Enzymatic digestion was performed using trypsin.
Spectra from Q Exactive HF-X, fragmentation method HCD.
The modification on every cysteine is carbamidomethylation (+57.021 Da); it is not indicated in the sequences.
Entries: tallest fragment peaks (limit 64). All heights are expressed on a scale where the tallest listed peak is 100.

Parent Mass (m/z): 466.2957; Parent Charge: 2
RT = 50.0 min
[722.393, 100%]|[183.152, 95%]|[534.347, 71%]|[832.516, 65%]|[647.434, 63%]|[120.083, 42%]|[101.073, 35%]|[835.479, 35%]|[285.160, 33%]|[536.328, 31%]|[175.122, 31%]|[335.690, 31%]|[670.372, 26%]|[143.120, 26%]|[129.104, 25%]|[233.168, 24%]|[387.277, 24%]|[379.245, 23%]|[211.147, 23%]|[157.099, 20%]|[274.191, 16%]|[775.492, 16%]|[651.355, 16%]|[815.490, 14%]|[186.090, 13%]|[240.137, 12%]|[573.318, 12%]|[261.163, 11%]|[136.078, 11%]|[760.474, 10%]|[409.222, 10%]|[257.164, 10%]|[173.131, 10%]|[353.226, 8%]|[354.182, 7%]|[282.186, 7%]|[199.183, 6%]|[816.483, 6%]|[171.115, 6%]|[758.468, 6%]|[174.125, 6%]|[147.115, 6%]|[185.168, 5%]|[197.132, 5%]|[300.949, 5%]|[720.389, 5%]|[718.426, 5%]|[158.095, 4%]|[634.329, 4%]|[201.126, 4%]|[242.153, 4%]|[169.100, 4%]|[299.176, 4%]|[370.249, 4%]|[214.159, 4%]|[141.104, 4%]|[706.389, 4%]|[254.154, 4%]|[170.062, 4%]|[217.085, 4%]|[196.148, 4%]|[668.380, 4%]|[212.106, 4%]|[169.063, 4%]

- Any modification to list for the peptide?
  No modifications to list.

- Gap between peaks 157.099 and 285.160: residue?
  The observed gap, 128.061, agrees with the residue mass of glutamine (Q), 128.059.

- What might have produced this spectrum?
  VGQLFLVR (99%)

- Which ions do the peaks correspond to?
  * 175.122 = y_1
* 274.191 = y_2
* 387.277 = y_3
* 534.347 = y_4
* 647.434 = y_5
* 775.492 = y_6
* 832.516 = y_7
* 157.099 = b_2
* 285.160 = b_3
* 158.095 = y_1-NH3
* 370.249 = y_3-NH3
* 758.468 = y_6-NH3
* 815.490 = y_7-NH3
* 129.104 = a_2
* 257.164 = a_3
* 299.176 = internal GQL
* 101.073 = imm(Q)
* 120.083 = imm(F)

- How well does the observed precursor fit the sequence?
  +12.6 ppm, based on a calculated m/z of 466.2898.